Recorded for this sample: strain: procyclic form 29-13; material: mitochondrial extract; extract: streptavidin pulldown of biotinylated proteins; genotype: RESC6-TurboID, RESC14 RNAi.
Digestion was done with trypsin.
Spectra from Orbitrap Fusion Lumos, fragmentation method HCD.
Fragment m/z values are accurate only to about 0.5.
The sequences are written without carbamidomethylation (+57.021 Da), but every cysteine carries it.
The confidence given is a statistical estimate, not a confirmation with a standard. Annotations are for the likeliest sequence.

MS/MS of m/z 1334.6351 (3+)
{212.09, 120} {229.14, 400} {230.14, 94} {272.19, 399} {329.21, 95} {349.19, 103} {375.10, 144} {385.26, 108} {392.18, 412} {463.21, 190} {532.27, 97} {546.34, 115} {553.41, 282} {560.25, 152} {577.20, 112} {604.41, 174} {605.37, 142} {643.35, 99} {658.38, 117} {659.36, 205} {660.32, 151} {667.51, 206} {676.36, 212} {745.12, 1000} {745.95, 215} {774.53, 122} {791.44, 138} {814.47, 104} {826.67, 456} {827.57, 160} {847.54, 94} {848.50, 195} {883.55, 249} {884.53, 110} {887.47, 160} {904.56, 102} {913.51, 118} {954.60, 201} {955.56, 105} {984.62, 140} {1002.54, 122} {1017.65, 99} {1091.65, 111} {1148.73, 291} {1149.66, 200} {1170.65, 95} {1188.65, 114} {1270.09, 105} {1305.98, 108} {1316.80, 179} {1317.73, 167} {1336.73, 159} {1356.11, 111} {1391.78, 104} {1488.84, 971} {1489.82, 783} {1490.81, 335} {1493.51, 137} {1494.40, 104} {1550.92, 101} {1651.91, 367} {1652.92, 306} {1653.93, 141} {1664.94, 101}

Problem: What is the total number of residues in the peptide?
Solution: Number of residues: 36.

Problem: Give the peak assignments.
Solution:
y2 +PR	272.19
y3 +L	385.26
y5 +PA	553.41
y6 +N	667.51
y8 +SE	883.55
y9 +A	954.60
y10 +H	1091.65
y10²⁺	546.34
y11 +G	1148.73
y13 +GW	1391.78
y14 +P	1488.84
y14²⁺	745.12
y15 +Y	1651.91
y15²⁺	826.67
y23²⁺	1270.09
y25²⁺ +TA	1356.11
y27²⁺ +M[Oxidation]Q	1493.51
b2 +NN	229.14
b3 +Y	392.18
b4 +A	463.21
b5 +N	577.20
b6 +V	676.36
b7 +D	791.44
b8 +I	904.56
b9 +I	1017.65
y12-H2O	1316.80
b2-NH3	212.09
b3-NH3	375.10
b5-NH3	560.25
b6-H2O	658.38
b6-NH3	659.36
b8-NH3	887.47
y8 13C	884.53
y9 13C	955.56
y11 13C	1149.66
y14 13C	1489.82
y15 13C	1652.92

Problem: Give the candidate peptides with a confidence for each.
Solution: NNYANVDIIM[Oxidation]QTAVQNSCNAIYPGWGHASENPALPR
ID confidence: very high, 99%